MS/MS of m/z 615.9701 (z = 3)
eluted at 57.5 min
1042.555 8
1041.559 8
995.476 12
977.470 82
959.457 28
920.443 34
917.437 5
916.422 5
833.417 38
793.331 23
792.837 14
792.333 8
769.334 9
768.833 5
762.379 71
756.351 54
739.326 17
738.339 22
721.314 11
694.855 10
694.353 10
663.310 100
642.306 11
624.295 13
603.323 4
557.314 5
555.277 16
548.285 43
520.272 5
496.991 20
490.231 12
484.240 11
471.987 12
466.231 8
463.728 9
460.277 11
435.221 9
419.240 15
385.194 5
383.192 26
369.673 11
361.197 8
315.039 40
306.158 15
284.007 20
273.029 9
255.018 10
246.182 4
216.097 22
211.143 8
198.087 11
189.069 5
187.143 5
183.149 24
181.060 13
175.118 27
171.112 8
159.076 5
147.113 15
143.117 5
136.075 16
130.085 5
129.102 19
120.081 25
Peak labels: [(663.310, "y5+"), (977.470, "y9+"), (762.379, "y6+"), (756.351, "b8+"), (548.285, "y4+"), (833.417, "y7+"), (920.443, "y8+"), (959.457, "y9-H2O+"), (175.118, "y1+"), (383.192, "b4+"), (183.149, "a2+"), (738.339, "b8-H2O+"), (216.097, "int GSA"), (739.326, "b8-NH3+"), (555.277, "b6+"), (419.240, "y3+"), (306.158, "y2+"), (624.295, "b7-H2O+"), (995.476, "b11-H2O+"), (484.240, "b5+"), (642.306, "b7+"), (198.087, "int GSA-H2O"), (211.143, "b2+"), (171.112, "int LG"), (466.231, "b5-H2O+"), (143.117, "int LG-CO"), (159.076, "int AS")]
Suggested sequence: PLGDTASNLGSAVDELMR
Confidence in the match: 99%
Close rivals: none close
Error: -2.9 ppm
Backbone bonds with an ion: 15 of 17
Taxon: Homo sapiens
Neutral mass: 1844.888 Da

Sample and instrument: Sample species: Homo sapiens. MS/MS fragmentation: HCD.